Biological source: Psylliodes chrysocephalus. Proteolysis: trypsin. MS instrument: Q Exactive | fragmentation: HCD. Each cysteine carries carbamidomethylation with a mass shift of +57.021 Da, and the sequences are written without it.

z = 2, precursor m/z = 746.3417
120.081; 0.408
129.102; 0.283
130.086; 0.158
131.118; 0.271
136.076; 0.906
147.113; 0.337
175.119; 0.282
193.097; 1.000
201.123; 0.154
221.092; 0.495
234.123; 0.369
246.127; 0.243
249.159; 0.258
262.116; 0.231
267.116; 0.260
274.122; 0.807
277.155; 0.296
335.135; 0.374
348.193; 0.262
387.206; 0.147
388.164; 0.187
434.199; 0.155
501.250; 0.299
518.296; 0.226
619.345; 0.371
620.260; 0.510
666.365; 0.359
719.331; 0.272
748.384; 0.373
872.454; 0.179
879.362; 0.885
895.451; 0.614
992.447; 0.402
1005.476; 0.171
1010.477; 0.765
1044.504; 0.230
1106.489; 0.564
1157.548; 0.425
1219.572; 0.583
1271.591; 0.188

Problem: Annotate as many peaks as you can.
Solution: 120.08: imm. F, 129.10: y1-H2O, 130.09: y1-NH3, 136.08: imm. Y, 147.11: y1, 193.10: a2, 221.09: b2, 234.12: internal NF-CO, 262.12: internal NF, 335.14: b3, 518.30: y5, 619.35: y6, 748.38: y7, 895.45: y8, 1010.48: y9, 1157.55: y10, 1271.59: y11

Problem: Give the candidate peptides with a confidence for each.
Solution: GYNFDFETSNGIK
Confidence: 99%

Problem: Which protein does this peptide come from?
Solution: Uncharacterized protein (PSYICH_LOCUS6101, A0A9P0CME9), residues 42 to 54.

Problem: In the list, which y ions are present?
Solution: y1, y5, y6, y7, y8, y9, y10 and y11.

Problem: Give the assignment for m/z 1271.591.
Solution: At m/z 1271.591 the ion is y11, which denotes the last 11 residues (NFDFETSNGIK), charge 1+.

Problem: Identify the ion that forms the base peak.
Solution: m/z 193.097, ion a2, the first 2 residues (GY), charge 1+, minus CO.